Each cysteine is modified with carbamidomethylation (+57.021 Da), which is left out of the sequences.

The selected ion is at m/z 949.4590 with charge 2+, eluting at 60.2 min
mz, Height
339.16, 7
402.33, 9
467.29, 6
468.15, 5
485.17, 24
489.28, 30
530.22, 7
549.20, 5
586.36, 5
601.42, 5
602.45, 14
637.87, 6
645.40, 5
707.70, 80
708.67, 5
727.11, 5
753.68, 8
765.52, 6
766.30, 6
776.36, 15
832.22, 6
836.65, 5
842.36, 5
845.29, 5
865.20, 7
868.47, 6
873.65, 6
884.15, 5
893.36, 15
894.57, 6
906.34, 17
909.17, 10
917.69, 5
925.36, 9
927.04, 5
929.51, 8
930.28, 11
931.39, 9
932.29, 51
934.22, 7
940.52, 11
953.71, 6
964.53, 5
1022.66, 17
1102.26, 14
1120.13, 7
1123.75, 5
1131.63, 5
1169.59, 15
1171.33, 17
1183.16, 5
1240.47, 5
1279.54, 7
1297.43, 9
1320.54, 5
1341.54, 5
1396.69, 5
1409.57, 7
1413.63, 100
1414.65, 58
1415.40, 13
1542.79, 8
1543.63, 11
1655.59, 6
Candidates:
- QNLEPM[Oxidation]FEQYISNLR: very high, 99%
Modifications: oxidation on M6
Chemical formula: C83H128N22O27S
Calculated mass: 1896.9040 Da
Mass error: -0.3 ppm
Explained intensity: 53%
Bond coverage: 9 of 14
Precursor neutral mass: 1896.903 Da
Stretches of unproven order: Q1-L3, P5-M6, N13-R15
Labelled peaks: 339.16 b3-NH3, 402.33 y3, 467.29 b4-H2O, 485.17 b4, 489.28 y4, 602.45 y5, 707.70 y11²⁺, 765.52 y6, 893.36 y7, 940.52 precursor-H2O²⁺, 1022.66 y8, 1169.59 y9, 1279.54 b10-NH3, 1396.69 y11-NH3, 1409.57 b11, 1413.63 y11, 1414.65 y11 13C, 1542.79 y12

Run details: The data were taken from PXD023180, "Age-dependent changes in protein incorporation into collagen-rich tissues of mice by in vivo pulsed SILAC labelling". This sample is of Mus musculus origin. The sample: treatment: pulsed SILAC heavy lysine diet. Protease for the digest: trypsin. The method of fragmentation was CID. Fragment masses are of low resolution, good to about 0.5 m/z.